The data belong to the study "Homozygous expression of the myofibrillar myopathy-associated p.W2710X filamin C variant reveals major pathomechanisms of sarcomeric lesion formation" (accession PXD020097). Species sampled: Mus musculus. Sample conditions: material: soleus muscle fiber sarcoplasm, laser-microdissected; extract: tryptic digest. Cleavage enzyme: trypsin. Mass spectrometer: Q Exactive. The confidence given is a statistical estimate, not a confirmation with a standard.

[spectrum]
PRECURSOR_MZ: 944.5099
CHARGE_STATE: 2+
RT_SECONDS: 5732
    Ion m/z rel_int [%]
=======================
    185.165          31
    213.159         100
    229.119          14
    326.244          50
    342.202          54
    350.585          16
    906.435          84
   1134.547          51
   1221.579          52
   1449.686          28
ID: LVLLDLSDISC(+57.02)VQDVAK, probable
Formula: C82H142N20O28S
Intensity explained: 97%
Backbone bonds with an ion: 6 of 16
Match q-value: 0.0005
Source protein: Dehydrogenase/reductase SDR family member 7C (Dhrs7c, Q8CHS7)
Protein positions: 95-111
Observed mass: 1887.005 Da
Annotation: y8 906.44 | y10 1134.55 | y11 1221.58 | y13 1449.69 | b2 213.16 | b3 326.24 | a2 185.17 | int LD 229.12 | int LLD 342.20